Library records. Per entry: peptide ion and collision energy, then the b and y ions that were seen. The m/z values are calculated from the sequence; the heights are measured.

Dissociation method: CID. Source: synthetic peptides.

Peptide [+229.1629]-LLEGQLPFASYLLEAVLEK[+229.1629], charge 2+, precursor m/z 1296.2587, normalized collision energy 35
376.276 4 y1
456.338 7 b2
505.318 6 y2
585.381 17 b3
618.402 13 y3
642.402 8 b4
717.471 7 y4
770.461 53 b5
788.508 12 y5
854.990 1 y13 2+
883.545 64 b6
917.551 10 y6
980.598 2 b7
1030.635 10 y7
1127.666 9 b8
1143.719 9 y8
1198.703 12 b9
1306.782 6 y9
1393.814 16 y10
1448.799 5 b11
1464.851 9 y11
1561.883 8 b12
1611.920 4 y12
1674.967 7 b13
1708.972 100 y13
1804.009 8 b14
1822.056 14 y14
1875.047 5 b15
1950.115 2 y15
1974.115 8 b16

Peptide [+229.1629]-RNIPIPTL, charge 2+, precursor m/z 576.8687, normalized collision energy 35
233.150 10 y2
330.202 52 y3
355.729 21 b4 2+
386.271 3 b1
412.271 29 b5 2+
443.286 2 y4
460.798 33 b6 2+
500.314 8 b2
511.321 50 b7 2+
540.339 7 y5
613.398 16 b3
653.423 3 y6
710.451 3 b4
823.535 100 b5
1021.636 1 b7

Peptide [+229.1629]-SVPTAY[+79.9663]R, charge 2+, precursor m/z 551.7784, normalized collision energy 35
175.119 27 y1
295.620 1 y4 2+
317.202 39 b1
344.147 4 y5 2+
416.271 84 b2
418.149 9 y2
489.186 19 y3
513.323 38 b3
590.233 8 y4
614.371 15 b4
685.408 32 b5
687.286 100 y5
786.355 20 y6
928.438 24 b6

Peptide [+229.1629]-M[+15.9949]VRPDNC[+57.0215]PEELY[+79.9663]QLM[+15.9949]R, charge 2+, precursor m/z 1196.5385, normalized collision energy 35
377.206 1 b1
476.274 2 b2
563.297 3 y4
608.294 5 b8 2+
632.375 13 b3
637.778 11 y9 2+
729.428 1 b4
737.337 2 b10 2+
774.815 2 y11 2+
806.327 5 y5
832.328 2 y12 2+
844.455 100 b5
880.855 2 y13 2+
915.394 2 b12 2+
919.411 14 y6
958.498 15 b6
979.423 2 b13 2+
1008.439 6 y15 2+
1035.965 15 b14 2+
1048.453 8 y7
1109.483 9 b15 2+
1118.528 23 b7
1215.581 2 b8
1274.549 11 y9
1344.624 16 b9
1434.579 5 y10
1473.666 14 b10
1548.622 75 y11
1586.750 5 b11
1663.649 3 y12
1760.702 13 y13
1829.780 2 b12
1916.803 2 y14
1957.839 2 b13

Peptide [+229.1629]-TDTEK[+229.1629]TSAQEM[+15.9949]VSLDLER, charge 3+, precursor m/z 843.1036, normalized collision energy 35
417.246 75 y3
446.245 50 b2
611.340 25 b7 2+
646.859 50 b8 2+
710.888 50 b9 2+
732.389 25 y6
775.409 75 b10 2+
898.461 25 b12 2+
1041.533 50 y16 2+
1056.033 100 b15 2+
1177.096 50 b17 2+

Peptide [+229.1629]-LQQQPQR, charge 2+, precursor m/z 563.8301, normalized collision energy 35
175.119 10 y1
303.178 3 y2
328.677 2 y5 2+
343.254 20 b1
392.707 4 y6 2+
400.230 21 y3
471.313 29 b2
528.289 20 y4
599.371 31 b3
656.347 15 y5
727.430 100 b4
784.406 37 y6
824.483 6 b5
952.541 28 b6

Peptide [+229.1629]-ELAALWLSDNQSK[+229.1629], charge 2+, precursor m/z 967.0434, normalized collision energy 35
359.213 19 b1
376.276 9 y1
463.308 14 y2
472.297 25 b2
543.334 44 b3
591.366 6 y3
614.371 70 b4
705.409 78 y4
727.455 100 b5
820.436 22 y5
907.468 74 y6
913.534 54 b6
1020.552 61 y7
1026.619 48 b7
1113.651 13 b8
1206.632 90 y8
1228.677 51 b9
1319.716 41 y9
1342.720 6 b10
1390.753 33 y10
1461.790 20 y11
1470.779 9 b11
1557.811 8 b12
1574.874 14 y12

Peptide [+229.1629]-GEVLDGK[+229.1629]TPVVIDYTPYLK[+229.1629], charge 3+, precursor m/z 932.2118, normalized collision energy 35
287.192 1 b1
375.242 2 y4 2+
376.276 16 y1
416.234 6 b2
489.360 11 y2
515.303 5 b3
564.811 3 y7 2+
579.350 7 b7 2+
621.353 7 y8 2+
628.387 4 b4
629.874 18 b8 2+
652.423 6 y3
678.400 2 b9 2+
727.935 50 b10 2+
743.414 57 b5
749.476 71 y4
768.947 3 y11 2+
777.469 47 b11 2+
800.435 6 b6
819.471 4 y12 2+
834.011 29 b12 2+
850.524 19 y5
891.524 100 b13 2+
973.056 19 b14 2+
998.100 2 y13 2+
1013.587 40 y6
1023.580 56 b15 2+
1026.611 37 y14 2+
1072.106 1 b16 2+
1084.124 3 y15 2+
1128.614 16 y7
1140.666 5 y16 2+
1153.638 4 b17 2+
1157.693 3 b7
1190.201 5 y17 2+
1210.180 7 b18 2+
1241.698 15 y8
1258.741 4 b8
1340.766 11 y9
1454.862 2 b10
1536.887 11 y11
1553.930 2 b11
1637.935 2 y12
1667.014 1 b12

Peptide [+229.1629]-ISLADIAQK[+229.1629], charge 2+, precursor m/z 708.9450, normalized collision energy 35
343.254 20 b1
376.276 19 y1
402.245 2 y5 2+
430.286 18 b2
504.334 20 y2
543.370 20 b3
575.371 35 y3
614.407 22 b4
688.456 86 y4
729.434 100 b5
803.482 28 y5
842.518 28 b6
874.520 34 y6
913.556 21 b7
987.604 14 y7
1041.614 16 b8
1074.636 63 y8

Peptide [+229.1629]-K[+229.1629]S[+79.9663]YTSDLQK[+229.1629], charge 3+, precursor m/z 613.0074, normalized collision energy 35
294.218 19 b1 2+
376.276 36 y1
377.717 44 b2 2+
410.242 100 y5 2+
459.249 23 b3 2+
460.766 17 y6 2+
504.334 41 y2
509.772 10 b4 2+
542.298 2 y7 2+
553.288 23 b5 2+
587.428 14 b1
617.418 55 y3
667.344 25 b7 2+
731.373 17 b8 2+
732.445 30 y4
754.426 2 b2
819.477 41 y5
920.525 40 y6
1083.588 23 y7

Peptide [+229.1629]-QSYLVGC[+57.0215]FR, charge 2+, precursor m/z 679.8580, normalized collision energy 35
322.187 5 y2
358.229 43 b1
376.200 16 y6 2+
445.261 25 b2
482.218 7 y3
539.240 38 y4
608.324 46 b3
638.308 27 y5
721.408 95 b4
751.392 32 y6
820.477 79 b5
877.498 29 b6
914.455 36 y7
1001.487 100 y8
1037.529 29 b7
1184.597 18 b8

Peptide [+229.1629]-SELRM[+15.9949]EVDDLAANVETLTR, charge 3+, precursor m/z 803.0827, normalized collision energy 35
446.245 29 b2
490.298 29 y4
603.305 71 b8 2+
660.819 100 b9 2+
717.361 14 b10 2+
788.398 43 b12 2+
903.489 14 y8
959.475 14 b15 2+
974.527 14 y9
981.502 29 y17 2+
1087.611 57 y10
1202.638 29 y11

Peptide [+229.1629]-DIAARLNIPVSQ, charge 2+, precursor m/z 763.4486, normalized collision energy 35
234.108 12 y2
333.177 1 y3
345.197 28 b1
430.230 47 y4
435.274 2 b6 2+
458.281 10 b2
492.295 31 b7 2+
529.318 13 b3
534.812 51 y10 2+
543.314 5 y5
548.837 43 b8 2+
597.364 59 b9 2+
600.355 9 b4
646.898 100 b10 2+
690.414 96 b11 2+
756.457 3 b5
869.541 4 b6
926.542 6 y8
983.584 21 b7
997.579 11 y9
1068.616 70 y10
1096.668 92 b8
1181.700 30 y11
1292.789 16 b10
1379.821 7 b11